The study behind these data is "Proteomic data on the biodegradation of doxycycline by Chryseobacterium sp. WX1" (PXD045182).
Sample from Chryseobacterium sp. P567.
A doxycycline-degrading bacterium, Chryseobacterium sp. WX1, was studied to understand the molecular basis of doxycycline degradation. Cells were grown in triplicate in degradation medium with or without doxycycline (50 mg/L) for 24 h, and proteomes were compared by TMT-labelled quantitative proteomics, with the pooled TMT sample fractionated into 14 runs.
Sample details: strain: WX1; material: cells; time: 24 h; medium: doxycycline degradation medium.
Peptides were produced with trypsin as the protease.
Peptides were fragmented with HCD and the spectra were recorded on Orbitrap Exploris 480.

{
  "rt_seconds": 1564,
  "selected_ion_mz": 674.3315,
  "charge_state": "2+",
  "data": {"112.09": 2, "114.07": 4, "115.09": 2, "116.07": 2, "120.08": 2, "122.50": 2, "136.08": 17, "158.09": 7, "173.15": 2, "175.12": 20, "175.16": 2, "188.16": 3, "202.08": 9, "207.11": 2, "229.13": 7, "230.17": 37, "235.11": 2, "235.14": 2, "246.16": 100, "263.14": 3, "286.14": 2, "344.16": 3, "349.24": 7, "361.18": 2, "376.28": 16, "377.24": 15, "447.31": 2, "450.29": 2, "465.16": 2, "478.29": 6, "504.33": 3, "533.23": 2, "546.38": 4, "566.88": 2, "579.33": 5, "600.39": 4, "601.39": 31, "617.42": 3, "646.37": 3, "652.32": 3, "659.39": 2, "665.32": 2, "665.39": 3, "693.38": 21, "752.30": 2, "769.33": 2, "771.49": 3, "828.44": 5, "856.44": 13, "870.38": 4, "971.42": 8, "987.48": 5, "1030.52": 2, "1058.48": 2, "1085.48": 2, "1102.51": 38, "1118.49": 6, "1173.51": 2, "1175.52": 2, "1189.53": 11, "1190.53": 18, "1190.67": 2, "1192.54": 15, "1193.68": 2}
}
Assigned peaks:
ion	m/z
imm R-NH3	112.09
imm F	120.08
imm Y	136.08
y1-NH3	158.09
y1	175.12
y2-NH3	229.13
whole tag	230.17
y2	246.16
y3-NH3	344.16
a1	349.24
y3	361.18
b1	377.24
a2	450.29
b2	478.29
b3	579.33
precursor-H2O 2+	665.32
b4	693.38
y6-NH3	752.30
y6	769.33
a5	828.44
b5	856.44
y7	870.38
y8	971.42
b6	987.48
b7-NH3	1085.48
b7	1102.51
Proposed peptide: [TMT6plex]-FTTNYMDAR, probability 99%
Modified residues: a TMT 6/10/11-plex tag on the N-terminus; Elemental formula: C56[13C]4H91N14[15N]O18S; Mass error: -0.5 ppm; Matched intensity: 65%; Cleavages seen: 8 of 8; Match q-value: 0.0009; Order not fixed by the main ion series: none